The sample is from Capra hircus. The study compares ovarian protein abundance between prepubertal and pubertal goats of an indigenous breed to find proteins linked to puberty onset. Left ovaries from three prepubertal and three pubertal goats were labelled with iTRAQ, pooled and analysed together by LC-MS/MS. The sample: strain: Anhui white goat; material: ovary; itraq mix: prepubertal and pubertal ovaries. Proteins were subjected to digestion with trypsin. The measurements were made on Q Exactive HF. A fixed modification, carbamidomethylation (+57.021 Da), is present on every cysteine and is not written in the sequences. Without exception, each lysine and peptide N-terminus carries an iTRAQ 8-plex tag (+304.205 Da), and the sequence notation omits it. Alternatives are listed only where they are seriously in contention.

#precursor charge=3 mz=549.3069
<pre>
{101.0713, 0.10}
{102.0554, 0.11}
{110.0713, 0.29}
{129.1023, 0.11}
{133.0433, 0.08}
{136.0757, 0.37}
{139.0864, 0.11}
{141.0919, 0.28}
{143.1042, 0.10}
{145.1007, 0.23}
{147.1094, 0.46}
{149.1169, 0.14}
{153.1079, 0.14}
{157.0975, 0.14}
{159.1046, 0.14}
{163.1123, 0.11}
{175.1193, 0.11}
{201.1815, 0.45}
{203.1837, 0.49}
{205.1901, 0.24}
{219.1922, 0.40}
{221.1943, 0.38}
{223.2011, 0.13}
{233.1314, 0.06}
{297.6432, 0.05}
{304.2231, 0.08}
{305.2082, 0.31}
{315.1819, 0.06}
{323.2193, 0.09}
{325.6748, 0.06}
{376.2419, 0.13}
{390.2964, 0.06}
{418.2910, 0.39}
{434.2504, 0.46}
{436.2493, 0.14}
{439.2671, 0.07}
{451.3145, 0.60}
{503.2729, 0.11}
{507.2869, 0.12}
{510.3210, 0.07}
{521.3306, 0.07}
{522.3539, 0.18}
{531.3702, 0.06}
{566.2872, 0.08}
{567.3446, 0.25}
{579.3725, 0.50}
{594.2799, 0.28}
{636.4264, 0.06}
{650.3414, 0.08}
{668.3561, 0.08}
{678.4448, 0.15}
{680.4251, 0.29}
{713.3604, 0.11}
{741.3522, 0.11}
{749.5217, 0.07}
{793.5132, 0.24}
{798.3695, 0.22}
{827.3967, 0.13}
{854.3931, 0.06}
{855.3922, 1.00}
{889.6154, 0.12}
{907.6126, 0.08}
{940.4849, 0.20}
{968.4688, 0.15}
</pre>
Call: ECFGGIVGAK
Confidence: confident
Chemical formula: C59[13C]14H120N18[15N]2O20S | Precursor mass error: -7.9 ppm | Matched intensity: 37% | Backbone bonds with an ion: 9 of 9 | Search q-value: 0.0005 | Measured neutral mass: 1644.899 Da | Order not fixed by the main ion series: none
Peak annotations: {"451.3145": "y1", "522.3539": "y2", "579.3725": "y3", "678.4448": "y4", "434.2504": "b1", "594.2799": "b2", "741.3522": "b3", "798.3695": "b4", "855.3922": "b5", "968.4688": "b6", "566.2872": "a2", "713.3604": "a3", "827.3967": "a5", "940.4849": "a6", "102.0554": "imm(E)", "133.0433": "imm(C(cam))", "305.2082": "whole tag"}